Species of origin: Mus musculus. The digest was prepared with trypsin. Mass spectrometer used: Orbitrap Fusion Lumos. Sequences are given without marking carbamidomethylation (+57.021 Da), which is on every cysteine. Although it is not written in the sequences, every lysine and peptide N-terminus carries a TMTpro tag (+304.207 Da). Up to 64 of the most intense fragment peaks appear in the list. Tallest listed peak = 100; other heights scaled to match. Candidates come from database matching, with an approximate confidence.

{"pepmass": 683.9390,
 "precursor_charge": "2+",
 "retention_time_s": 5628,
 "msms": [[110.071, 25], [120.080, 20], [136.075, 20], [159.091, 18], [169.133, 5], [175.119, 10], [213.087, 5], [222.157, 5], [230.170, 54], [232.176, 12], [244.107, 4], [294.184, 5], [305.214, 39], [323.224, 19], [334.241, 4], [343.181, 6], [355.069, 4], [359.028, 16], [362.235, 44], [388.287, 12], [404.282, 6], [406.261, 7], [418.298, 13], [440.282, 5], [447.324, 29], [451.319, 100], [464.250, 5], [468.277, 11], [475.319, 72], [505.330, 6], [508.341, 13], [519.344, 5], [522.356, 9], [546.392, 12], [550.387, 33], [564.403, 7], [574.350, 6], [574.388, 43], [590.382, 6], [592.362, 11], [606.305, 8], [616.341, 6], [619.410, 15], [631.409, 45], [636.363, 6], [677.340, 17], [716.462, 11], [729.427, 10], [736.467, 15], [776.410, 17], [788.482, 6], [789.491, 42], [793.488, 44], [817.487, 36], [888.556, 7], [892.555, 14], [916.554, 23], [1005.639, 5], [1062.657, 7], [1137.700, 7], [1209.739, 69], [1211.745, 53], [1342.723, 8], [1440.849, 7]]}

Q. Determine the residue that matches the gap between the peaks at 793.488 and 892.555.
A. It works out to 99.067, which fits valine (V) (residue mass 99.068).

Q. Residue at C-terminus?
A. Lysine (K).

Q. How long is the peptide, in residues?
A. Residue count: 7.

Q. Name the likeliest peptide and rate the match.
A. GLVGWVK
Match probability: 0.99

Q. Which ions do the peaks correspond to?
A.
451.319 y1
550.387 y2
736.467 y3
793.488 y4
892.555 y5
1005.639 y6
362.235 b1
475.319 b2
574.388 b3
631.409 b4
817.487 b5
916.554 b6
334.241 a1
447.324 a2
546.392 a3
789.491 a5
888.556 a6
244.107 int. GW
159.091 immonium W
305.214 intact tag